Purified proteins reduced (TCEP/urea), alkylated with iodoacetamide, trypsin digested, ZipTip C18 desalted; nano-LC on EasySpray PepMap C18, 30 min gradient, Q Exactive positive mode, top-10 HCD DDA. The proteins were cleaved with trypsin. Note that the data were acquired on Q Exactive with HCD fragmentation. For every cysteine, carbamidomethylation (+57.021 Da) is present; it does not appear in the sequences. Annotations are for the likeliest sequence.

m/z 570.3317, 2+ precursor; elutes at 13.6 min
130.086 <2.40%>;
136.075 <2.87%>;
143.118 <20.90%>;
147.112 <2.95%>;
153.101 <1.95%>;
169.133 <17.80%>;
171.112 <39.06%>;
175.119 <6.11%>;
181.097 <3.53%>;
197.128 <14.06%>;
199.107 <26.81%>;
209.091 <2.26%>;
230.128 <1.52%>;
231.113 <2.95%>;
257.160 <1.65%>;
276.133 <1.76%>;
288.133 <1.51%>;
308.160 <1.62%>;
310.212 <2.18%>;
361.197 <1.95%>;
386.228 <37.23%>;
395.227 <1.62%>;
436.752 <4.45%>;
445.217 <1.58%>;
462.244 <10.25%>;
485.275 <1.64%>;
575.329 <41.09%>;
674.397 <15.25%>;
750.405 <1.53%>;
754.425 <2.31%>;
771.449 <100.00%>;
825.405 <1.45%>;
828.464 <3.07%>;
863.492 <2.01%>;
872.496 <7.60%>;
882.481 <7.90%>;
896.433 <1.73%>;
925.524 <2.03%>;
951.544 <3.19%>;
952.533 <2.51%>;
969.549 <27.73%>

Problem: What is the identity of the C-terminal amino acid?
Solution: R, that is, arginine.

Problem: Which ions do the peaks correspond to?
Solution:
ion	m/z
a_2	143.12
b_2-H2O	153.10
int. VP-CO	169.13
b_2	171.11
y_1	175.12
int. PT-H2O	181.10
int. VP	197.13
int. PT	199.11
int. TW	288.13
int. PVI	310.21
y_2	361.20
y_6++	386.23
int. VPTP	395.23
y_7++	436.75
y_3-NH3	445.22
y_3	462.24
y_8++	485.28
y_4	575.33
y_5	674.40
y_6-NH3	754.43
y_6	771.45
y_7	872.50
y_8-H2O	951.54
y_8	969.55

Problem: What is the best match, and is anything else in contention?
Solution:
1. AVPTPVITWR (0.99)

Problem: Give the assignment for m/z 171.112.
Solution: That peak, m/z 171.112, is b_2: the first 2 residues (AV), charge 1+.

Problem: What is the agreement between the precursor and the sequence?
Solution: Theory gives m/z 570.3322; the error is then -0.9 ppm.

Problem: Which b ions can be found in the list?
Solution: b2.